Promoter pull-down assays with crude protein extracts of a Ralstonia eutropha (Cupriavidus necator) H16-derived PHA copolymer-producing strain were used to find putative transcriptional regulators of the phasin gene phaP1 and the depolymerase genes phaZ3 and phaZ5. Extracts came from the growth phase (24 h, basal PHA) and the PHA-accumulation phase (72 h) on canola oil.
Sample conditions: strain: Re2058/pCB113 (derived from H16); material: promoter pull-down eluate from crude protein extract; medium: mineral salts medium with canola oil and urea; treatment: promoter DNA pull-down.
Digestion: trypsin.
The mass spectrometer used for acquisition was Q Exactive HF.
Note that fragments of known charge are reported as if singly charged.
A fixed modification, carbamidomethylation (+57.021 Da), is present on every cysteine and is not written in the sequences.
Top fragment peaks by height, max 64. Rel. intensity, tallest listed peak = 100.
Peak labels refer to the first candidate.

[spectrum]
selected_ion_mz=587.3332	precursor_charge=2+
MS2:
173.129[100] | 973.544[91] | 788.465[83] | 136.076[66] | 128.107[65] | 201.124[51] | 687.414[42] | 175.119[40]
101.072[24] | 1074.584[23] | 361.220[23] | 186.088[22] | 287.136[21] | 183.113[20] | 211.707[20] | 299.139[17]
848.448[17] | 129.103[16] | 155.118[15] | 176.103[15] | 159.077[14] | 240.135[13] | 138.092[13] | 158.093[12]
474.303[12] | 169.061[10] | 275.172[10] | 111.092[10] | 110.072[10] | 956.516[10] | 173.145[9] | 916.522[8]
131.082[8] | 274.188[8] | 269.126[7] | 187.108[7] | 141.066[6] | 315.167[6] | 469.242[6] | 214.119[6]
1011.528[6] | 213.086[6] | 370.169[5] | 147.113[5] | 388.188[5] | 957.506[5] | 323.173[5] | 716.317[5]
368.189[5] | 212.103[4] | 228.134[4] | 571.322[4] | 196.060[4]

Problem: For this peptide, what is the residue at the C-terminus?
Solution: R = arginine.

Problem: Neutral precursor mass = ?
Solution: From (m/z − 1.00728) × 2 we get 1172.652 Da.

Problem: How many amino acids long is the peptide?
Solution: The peptide has 11 residues.

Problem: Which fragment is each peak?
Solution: {"y1 +R": 175.119, "y2 +V": 274.188, "y3 +S": 361.220, "y4 +L": 474.303, "y6 +VN": 687.414, "y7 +T": 788.465, "y8 +Q": 916.522, "y9 +G": 973.544, "y10 +T": 1074.584, "b2 +VT": 201.124, "y1-17": 158.093, "y5-17": 571.322, "y9-17": 956.516, "b2-18": 183.113, "b3-18": 240.135, "b4-18": 368.189, "b5-18": 469.242, "a2": 173.129, "TG-28 internal": 131.082, "TG-18 internal": 141.066, "TG internal": 159.077, "GQ internal": 186.088, "SV internal": 187.108, "VN internal": 214.119, "NL internal": 228.134, "TGQ-18 internal": 269.126, "TGQ internal": 287.136, "TVN internal": 315.167, "Q immonium": 101.072}

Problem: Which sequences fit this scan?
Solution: VTGQTVNLSVR (confidence 0.99)

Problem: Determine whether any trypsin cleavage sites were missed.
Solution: No site was missed.

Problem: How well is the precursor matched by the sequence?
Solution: That is an error of +0.4 ppm, since the calculated m/z is 587.3329.

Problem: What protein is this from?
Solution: Transcriptional regulator, IclR-family (H16_A1389, Q0KBU6), residues 114 to 124 (other genes whose proteins hold it: 1).